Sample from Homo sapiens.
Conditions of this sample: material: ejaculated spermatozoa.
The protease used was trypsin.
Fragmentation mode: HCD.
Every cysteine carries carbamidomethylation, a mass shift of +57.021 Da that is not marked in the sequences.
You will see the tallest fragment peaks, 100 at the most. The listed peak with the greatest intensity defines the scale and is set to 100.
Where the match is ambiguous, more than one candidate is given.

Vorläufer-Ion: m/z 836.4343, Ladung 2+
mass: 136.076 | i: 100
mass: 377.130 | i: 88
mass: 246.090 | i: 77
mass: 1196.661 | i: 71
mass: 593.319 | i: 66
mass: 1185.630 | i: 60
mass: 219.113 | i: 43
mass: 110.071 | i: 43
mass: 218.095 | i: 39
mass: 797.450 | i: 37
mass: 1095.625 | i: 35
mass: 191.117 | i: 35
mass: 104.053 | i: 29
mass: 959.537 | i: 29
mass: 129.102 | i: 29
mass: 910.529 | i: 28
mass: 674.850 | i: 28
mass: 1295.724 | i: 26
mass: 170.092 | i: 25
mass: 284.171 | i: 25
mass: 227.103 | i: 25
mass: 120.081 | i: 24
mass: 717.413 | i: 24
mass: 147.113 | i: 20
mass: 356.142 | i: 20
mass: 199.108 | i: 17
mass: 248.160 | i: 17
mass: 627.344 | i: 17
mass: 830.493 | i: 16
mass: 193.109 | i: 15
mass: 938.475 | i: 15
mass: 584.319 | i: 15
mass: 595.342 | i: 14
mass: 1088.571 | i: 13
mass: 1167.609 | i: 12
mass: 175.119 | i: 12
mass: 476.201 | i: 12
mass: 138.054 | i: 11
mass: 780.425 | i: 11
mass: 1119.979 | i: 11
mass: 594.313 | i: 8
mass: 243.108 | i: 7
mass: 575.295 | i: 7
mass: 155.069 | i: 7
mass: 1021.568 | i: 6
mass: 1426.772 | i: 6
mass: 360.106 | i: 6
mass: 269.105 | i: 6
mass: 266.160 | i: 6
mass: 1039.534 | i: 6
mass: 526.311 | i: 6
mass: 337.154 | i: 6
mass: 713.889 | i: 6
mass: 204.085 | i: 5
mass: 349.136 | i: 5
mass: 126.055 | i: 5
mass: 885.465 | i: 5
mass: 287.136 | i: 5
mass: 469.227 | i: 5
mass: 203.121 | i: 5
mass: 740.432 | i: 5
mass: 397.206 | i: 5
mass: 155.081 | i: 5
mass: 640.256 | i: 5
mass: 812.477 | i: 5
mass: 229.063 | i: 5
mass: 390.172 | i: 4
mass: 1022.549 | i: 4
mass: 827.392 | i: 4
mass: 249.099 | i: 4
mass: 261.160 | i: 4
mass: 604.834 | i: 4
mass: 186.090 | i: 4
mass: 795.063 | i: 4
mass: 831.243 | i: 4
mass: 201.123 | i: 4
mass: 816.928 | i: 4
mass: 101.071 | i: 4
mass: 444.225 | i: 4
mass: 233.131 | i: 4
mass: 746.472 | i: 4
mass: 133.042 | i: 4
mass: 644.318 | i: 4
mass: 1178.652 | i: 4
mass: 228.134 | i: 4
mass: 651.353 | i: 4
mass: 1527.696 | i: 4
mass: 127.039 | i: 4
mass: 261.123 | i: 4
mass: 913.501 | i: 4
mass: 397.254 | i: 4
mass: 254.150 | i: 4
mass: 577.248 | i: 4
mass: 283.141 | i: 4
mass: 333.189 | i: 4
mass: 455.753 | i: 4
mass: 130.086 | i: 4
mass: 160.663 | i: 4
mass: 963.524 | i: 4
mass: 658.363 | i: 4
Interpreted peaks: 147.11 is y1 | 284.17 is y2 | 397.25 is y3 | 627.34 is y5 | 740.43 is y6 | 797.45 is y7 | 910.53 is y8 | 1095.63 is y10 | 1196.66 is y11 | 1295.72 is y12 | 1426.77 is y13 | 713.89 is y13++ | 246.09 is b2 | 377.13 is b3 | 476.20 is b4 | 577.25 is b5 | 129.10 is y1-H2O | 130.09 is y1-NH3 | 266.16 is y2-H2O | 780.43 is y7-NH3 | 1021.57 is y9-NH3 | 1178.65 is y11-H2O | 229.06 is b2-NH3 | 360.11 is b3-NH3 | 218.10 is a2 | 349.14 is a3 | 201.12 is int(VT) | 287.14 is int(TGQ) | 101.07 is imm Q | 104.05 is imm M | 110.07 is imm H
Top candidate: NMMVTGQLGLTEIHK (almost certain, 99%)
Calculated mass: 1670.8484 Da | Error: +3.4 ppm | Protein's organism: Homo sapiens